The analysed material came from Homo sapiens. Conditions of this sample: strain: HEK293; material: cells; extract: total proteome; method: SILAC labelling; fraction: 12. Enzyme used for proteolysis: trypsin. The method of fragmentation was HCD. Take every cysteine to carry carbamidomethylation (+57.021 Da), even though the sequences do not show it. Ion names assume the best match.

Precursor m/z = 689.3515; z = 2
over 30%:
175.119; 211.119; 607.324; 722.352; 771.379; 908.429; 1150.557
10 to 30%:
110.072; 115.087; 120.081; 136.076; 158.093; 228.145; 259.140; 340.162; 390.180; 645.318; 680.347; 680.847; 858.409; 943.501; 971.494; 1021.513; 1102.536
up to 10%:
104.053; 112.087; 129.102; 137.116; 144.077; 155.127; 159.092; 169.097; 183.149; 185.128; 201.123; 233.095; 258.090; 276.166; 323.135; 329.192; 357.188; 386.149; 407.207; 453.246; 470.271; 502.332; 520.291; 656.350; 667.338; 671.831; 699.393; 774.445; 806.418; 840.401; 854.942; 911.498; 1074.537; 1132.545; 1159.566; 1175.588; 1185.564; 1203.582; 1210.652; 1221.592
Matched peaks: 175.12 y1 +R, 276.17 y2 +T, 407.21 y3 +M, 520.29 y4 +I, 607.32 y5 +S, 722.35 y6 +D, 908.43 y7 +W, 1021.51 y8 +L, 1150.56 y9 +E, 228.15 b2 +AR, 357.19 b3 +E, 470.27 b4 +L, 656.35 b5 +W, 771.38 b6 +D, 858.41 b7 +S, 971.49 b8 +I, 1102.54 b9 +M, 1203.58 b10 +T, 158.09 y1-17, 259.14 y2-17, 390.18 y3-17, 1132.55 y9-18, 645.32 y10-17(2+), 211.12 b2-17, 340.16 b3-17, 453.25 b4-17, 840.40 b7-18, 1185.56 b10-18, 329.19 a3, 943.50 a8, 1074.54 a9, 1175.59 a10, 680.35 precursor-18(2+), 201.12 SI internal, 233.10 MT internal, 104.05 imm M, 112.09 imm R-17, 159.09 imm W, 680.85 precursor-18(2+) isotope
Assignment: ARELWDSIMTR, 0.99
Modifications: none
Elemental formula: C59H96N18O18S
Calculated mass: 1376.6871 Da
Mass error: +1.0 ppm
Share of listed intensity explained: 80%
Bonds covered: 9 of 10
Observed mass: 1376.688 Da
Stretches of unproven order: A1-R2